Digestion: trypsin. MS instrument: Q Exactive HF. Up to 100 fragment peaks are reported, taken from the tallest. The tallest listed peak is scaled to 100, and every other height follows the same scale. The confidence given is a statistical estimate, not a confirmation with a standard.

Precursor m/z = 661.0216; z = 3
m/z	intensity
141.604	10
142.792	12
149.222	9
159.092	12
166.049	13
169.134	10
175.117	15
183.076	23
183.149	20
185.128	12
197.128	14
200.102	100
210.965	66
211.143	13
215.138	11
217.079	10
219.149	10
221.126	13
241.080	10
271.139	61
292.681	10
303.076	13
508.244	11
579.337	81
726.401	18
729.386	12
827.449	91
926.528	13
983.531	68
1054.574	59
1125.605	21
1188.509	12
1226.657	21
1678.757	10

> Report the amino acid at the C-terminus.
Arginine, written R.

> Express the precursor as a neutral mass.
(m/z − 1.00728) × 3 = 1980.043 Da.

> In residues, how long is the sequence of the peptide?
It contains 19 residues.

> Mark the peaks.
[(175.117, "y1"), (579.337, "y5"), (726.401, "y6"), (827.449, "y7"), (983.531, "y9"), (1054.574, "y10"), (1125.605, "y11"), (1226.657, "y12"), (200.102, "b2"), (271.139, "b3"), (183.076, "b2-17"), (169.134, "int(PV-28)"), (185.128, "int(AI)"), (197.128, "int(PV)"), (215.138, "int(LT)")]

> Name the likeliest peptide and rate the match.
AQAIEELTAAGVTFPVHAR (prob. 99%)

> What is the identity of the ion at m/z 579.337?
The peak at m/z 579.337 is assigned to y5, which represents the last 5 residues (PVHAR), charge 1+.

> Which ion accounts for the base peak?
The m/z 200.102 peak is b2, meaning the first 2 residues (AQ), charge 1+.